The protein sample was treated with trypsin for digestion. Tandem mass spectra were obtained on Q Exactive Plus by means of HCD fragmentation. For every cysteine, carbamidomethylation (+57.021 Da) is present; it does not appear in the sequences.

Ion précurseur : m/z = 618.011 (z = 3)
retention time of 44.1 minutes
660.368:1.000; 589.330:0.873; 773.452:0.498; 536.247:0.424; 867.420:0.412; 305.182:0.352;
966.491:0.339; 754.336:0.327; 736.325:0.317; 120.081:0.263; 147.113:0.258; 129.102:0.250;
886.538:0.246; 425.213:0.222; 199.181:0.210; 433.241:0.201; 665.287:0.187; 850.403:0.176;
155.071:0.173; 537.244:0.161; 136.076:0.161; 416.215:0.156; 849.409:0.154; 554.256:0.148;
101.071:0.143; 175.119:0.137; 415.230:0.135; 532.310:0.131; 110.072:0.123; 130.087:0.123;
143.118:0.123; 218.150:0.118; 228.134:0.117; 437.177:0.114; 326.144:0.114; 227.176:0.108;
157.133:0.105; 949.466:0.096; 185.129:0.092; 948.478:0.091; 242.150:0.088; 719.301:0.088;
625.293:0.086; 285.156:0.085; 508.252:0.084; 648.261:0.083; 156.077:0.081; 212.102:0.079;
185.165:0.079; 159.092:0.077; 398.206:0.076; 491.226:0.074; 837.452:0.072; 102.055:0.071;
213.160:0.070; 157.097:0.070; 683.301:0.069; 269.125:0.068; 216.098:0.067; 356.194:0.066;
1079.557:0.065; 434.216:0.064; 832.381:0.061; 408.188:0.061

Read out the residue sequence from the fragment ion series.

The precursor m/z of 618.011 at charge 3+ translates to a neutral mass of 1851.011 Da.

Stepping through the y ions from the C-terminus, beginning from water plus a proton (19.018):
y1 147.113: +128.095 = K
y2 218.150: +71.037 = A
y3 305.182: +87.032 = S
y4 433.241: +128.059 = Q
y5 532.310: +99.069 = V
y6 589.330: +57.020 = G
y7 660.368: +71.038 = A
y8 773.452: +113.084 = L/I
y9 886.538: +113.086 = L/I
Gap from the last y ion to MH+: 965.48 = a gap of unknown composition

b-ion ladder, read starting at the N-terminus, from a single proton (1.007):
b(n) 554.256: +553.249 = a gap of unknown composition
b(n) 683.301: +129.045 = E
b(n) 754.336: +71.035 = A
b(n) 867.420: +113.084 = L/I
b(n) 966.491: +99.071 = V

Together the steps give [553.249 Da]EALVLLAGVQSAK, with each open stretch written as its mass. L = Leu or Ile.

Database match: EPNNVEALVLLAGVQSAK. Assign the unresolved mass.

- EPNNV: calculated 553.250, observed 553.249
Peptide mass: 1851.010 Da (calculated).

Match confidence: 99%
Fragment ions:
m/z 101.071: Q immonium
m/z 102.055: a1
m/z 129.102: y1-H2O
m/z 130.087: y1-NH3
m/z 147.113: y1
m/z 157.097: GV internal
m/z 157.133: AL-CO internal
m/z 185.129: AL internal
m/z 185.165: LV-CO internal
m/z 199.181: LL-CO internal
m/z 212.102: PN internal
m/z 213.160: LV internal
m/z 216.098: QS internal
m/z 218.150: y2
m/z 227.176: LL internal
m/z 228.134: VQ internal
m/z 242.150: LAG internal
m/z 285.156: GVQ internal
m/z 305.182: y3
m/z 326.144: PNN internal
m/z 356.194: AGVQ internal
m/z 415.230: y4-H2O
m/z 416.215: y4-NH3
m/z 425.213: PNNV internal
m/z 433.241: y4
m/z 437.177: b4-H2O
m/z 532.310: y5
m/z 536.247: b5-H2O
m/z 554.256: b5
m/z 589.330: y6
m/z 625.293: PNNVEA internal
m/z 660.368: y7
m/z 665.287: b6-H2O
m/z 683.301: b6
m/z 736.325: b7-H2O
m/z 754.336: b7
m/z 773.452: y8
m/z 849.409: b8-H2O
m/z 850.403: b8-NH3
m/z 867.420: b8
m/z 886.538: y9
m/z 948.478: b9-H2O
m/z 949.466: b9-NH3
m/z 966.491: b9